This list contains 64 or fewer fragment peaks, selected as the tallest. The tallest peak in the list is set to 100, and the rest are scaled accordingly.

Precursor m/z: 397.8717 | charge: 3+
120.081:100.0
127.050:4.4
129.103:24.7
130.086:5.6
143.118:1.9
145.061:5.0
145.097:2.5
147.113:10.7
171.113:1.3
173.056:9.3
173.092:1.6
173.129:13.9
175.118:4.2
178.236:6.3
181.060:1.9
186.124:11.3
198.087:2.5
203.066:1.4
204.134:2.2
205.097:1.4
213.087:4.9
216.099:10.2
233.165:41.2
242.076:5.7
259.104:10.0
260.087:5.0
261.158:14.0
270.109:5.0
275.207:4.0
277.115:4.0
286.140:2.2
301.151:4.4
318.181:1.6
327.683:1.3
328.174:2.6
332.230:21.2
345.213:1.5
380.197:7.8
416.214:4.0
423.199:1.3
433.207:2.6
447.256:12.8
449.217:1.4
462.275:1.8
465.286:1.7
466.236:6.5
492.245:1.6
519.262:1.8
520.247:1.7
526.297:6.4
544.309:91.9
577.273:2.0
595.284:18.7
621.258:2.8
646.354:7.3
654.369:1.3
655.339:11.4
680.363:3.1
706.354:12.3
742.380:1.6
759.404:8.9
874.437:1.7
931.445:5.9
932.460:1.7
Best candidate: FLGDSQPDGKK - 99%
Modified residues: none | Cleavages seen: 9 of 10 | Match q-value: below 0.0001 | From protein: Protein YIPF (LOC113497220, A0A7E5VVV5) | Protein's organism: Trichoplusia ni | Neutral mass: 1190.593 Da | Residues whose order the peaks leave open: F1-L2
Identified fragments:
120.081:100.0 = Imm-F
127.050:4.4 = ?
129.103:24.7 = y1-H2O
130.086:5.6 = y1-NH3
143.118:1.9 = int LG-CO
145.061:5.0 = int GD-CO
145.097:2.5 = ?
147.113:10.7 = y1
171.113:1.3 = int LG
173.056:9.3 = int GD
173.092:1.6 = ?
173.129:13.9 = ?
175.118:4.2 = ?
178.236:6.3 = ?
181.060:1.9 = ?
186.124:11.3 = int GK
198.087:2.5 = int SQ-H2O
203.066:1.4 = int DS
204.134:2.2 = ?
205.097:1.4 = ?
213.087:4.9 = int PD
216.099:10.2 = int SQ
233.165:41.2 = a2
242.076:5.7 = int GDS-H2O
259.104:10.0 = ?
260.087:5.0 = int GDS
261.158:14.0 = b2
270.109:5.0 = int PDG
275.207:4.0 = y2
277.115:4.0 = ?
286.140:2.2 = int LGD
301.151:4.4 = int DGK
318.181:1.6 = b3
327.683:1.3 = y6-H2O++
328.174:2.6 = y6-NH3++
332.230:21.2 = y3
345.213:1.5 = ?
380.197:7.8 = y7++
416.214:4.0 = ?
423.199:1.3 = ?
433.207:2.6 = b4
447.256:12.8 = y4
449.217:1.4 = ?
462.275:1.8 = ?
465.286:1.7 = ?
466.236:6.5 = y9++
492.245:1.6 = a5
519.262:1.8 = ?
520.247:1.7 = b5
526.297:6.4 = y5-H2O
544.309:91.9 = y5
577.273:2.0 = ?
595.284:18.7 = ?
621.258:2.8 = ?
646.354:7.3 = ?
654.369:1.3 = y6-H2O
655.339:11.4 = y6-NH3
680.363:3.1 = ?
706.354:12.3 = ?
742.380:1.6 = y7-NH3
759.404:8.9 = y7
874.437:1.7 = y8
931.445:5.9 = y9
932.460:1.7 = ?

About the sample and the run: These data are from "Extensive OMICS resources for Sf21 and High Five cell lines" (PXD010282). Organisms in this study: Spodoptera frugiperda and Trichoplusia ni. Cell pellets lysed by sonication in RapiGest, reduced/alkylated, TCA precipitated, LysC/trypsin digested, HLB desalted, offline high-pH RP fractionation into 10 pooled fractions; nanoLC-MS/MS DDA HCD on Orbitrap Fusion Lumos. Sample conditions: strain: High Five; material: cells; extract: tryptic peptides, high pH reversed-phase prefractionated; method: MaxQuant Andromeda peak list, HCD FTMS. The proteins had been digested by trypsin. Fragments with a clear isotope pattern were recalculated as singly charged ions.